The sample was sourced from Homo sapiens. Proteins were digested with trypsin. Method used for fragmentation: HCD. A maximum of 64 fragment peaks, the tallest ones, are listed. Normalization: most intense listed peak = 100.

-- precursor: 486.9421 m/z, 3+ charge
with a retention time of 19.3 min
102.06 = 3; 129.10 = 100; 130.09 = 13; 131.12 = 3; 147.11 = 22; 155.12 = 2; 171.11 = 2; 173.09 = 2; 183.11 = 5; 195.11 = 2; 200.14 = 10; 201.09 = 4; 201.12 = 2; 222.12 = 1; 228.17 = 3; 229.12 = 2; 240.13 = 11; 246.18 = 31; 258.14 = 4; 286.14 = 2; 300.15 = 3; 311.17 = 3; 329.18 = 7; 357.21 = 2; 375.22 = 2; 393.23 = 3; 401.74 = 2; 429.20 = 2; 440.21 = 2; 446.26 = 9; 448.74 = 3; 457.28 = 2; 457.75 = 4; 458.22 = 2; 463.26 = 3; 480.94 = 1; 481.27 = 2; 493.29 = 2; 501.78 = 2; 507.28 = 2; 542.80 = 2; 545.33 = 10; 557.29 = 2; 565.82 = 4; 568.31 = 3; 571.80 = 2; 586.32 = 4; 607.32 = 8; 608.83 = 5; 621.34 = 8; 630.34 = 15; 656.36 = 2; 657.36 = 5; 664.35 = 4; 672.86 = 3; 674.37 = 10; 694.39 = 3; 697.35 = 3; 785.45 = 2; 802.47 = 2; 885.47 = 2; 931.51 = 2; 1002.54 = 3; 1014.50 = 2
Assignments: 102.06 is E immonium; 129.10 is y1-H2O; 130.09 is y1-NH3; 147.11 is y1; 171.11 is int VA; 173.09 is int AE-CO; 183.11 is b2-NH3; 200.14 is b2; 201.09 is int AE; 201.12 is int EV-CO; 228.17 is y2-H2O; 229.12 is int EV; 240.13 is int KE-H2O; 246.18 is y2; 258.14 is int KE; 300.15 is int EVA; 311.17 is b3-H2O; 329.18 is b3; 357.21 is y3-H2O; 375.22 is y3; 393.23 is b7++; 401.74 is y7++; 429.20 is int EVAE; 446.26 is y4; 448.74 is b8-H2O++; 457.28 is b4; 457.75 is b8++; 458.22 is int EKAE; 463.26 is y12+++; 480.94 is precursor-H2O+++; 481.27 is precursor-NH3+++; 501.78 is y9++; 507.28 is b9++; 542.80 is b10++; 545.33 is y5; 565.82 is y10++; 607.32 is b11++; 621.34 is y11-H2O++; 630.34 is y11++; 656.36 is y6-H2O; 657.36 is b6; 674.37 is y6; 694.39 is y12++; 785.45 is b7; 802.47 is y7; 931.51 is y8; 1002.54 is y9
ID: AKEKAEKEVAEVK
Assignment confidence: 0.99
Modifications: none | Protein match: Mitochondrial proton/calcium exchanger protein (LETM1, O95202) | Protein positions: 726-738 | Taxon: Homo sapiens | Order taken from the database: none